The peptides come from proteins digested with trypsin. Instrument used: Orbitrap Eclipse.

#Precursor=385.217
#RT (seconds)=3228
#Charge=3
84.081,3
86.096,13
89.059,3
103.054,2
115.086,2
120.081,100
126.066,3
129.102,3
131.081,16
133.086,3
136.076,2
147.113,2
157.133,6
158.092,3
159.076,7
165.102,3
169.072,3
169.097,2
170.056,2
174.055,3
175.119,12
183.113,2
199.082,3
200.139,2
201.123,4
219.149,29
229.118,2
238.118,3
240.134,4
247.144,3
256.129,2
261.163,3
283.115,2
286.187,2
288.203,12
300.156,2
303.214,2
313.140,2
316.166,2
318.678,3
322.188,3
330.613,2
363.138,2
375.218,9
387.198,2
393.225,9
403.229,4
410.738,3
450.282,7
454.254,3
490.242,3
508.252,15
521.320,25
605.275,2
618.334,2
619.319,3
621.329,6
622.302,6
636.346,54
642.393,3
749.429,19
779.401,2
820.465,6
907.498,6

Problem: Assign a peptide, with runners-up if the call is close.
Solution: FVSAIDAFRK
Certainty: 0.99

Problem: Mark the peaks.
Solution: 147.113 (y1), 303.214 (y2), 450.282 (y3), 521.320 (y4), 261.163 (y4++), 636.346 (y5), 318.678 (y5++), 749.429 (y6), 375.218 (y6++), 820.465 (y7), 410.738 (y7++), 907.498 (y8), 454.254 (y8++), 247.144 (b2), 129.102 (y1-H2O), 286.187 (y2-NH3), 618.334 (y5-H2O), 619.319 (y5-NH3), 316.166 (b3-H2O), 387.198 (b4-H2O), 219.149 (a2), 131.081 (internal-SA-CO), 159.076 (internal-SA), 201.123 (internal-ID-CO), 229.118 (internal-ID), 300.156 (internal-AID), 490.242 (internal-DAFR), 84.081 (immonium K-NH3), 86.096 (immonium L/I), 120.081 (immonium F)

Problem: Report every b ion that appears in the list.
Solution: b2.

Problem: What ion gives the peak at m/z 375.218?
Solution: That's y6++ at m/z 375.218, in other words the last 6 residues (IDAFRK), charge 2+.